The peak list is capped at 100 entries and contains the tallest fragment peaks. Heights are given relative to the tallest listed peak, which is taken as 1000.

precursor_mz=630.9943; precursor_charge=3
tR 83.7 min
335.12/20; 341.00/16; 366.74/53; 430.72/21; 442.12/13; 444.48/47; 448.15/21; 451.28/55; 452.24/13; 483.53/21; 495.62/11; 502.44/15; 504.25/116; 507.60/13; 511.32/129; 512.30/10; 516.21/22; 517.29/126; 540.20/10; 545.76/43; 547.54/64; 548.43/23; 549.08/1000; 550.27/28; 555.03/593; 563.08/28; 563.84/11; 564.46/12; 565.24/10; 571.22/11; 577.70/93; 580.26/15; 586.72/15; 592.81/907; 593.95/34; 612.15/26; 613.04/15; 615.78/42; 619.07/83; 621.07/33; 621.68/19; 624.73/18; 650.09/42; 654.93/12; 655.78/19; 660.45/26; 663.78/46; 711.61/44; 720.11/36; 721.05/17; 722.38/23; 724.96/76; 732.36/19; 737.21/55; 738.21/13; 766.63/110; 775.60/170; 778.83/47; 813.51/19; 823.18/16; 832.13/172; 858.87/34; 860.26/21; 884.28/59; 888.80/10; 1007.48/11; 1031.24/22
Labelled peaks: y2 335.12 | y3 448.15 | b6++ 504.25 | y8++ 516.21 | y4 563.08 | b7++ 577.70 | b3 619.07 | y5 650.09 | b10++ 722.38 | y6 737.21 | y6 iso1 738.21 | b11++ 778.83 | b12++ 858.87 | b5 860.26 | y7 884.28 | y8 1031.24
Top candidate: [TMTpro]-SQVLQFFSSDIC[Carbamidomethyl]R
Confidence: high
Elemental formula: C77[13C]7H132N20[15N]2O25S | Calculated mass: 1889.9630 Da | Precursor mass error: -1.0 ppm | Explained intensity: 14% | Backbone bonds with an ion: 9 of 12 | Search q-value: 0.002 | Source protein: Platelet glycoprotein 4 (CD36, P16671) | Organism: Homo sapiens | Observed mass: 1889.961 Da | Residues whose order the peaks leave open: S1-V3, L4-Q5

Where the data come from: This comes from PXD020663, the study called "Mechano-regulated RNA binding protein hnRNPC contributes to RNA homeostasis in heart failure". Sampled organism(s): Homo sapiens. Digestion protease: trypsin. The measurements used Orbitrap Fusion Lumos as the mass spectrometer and CID for fragmentation. The fragment scans are low resolution (about ±0.5 m/z).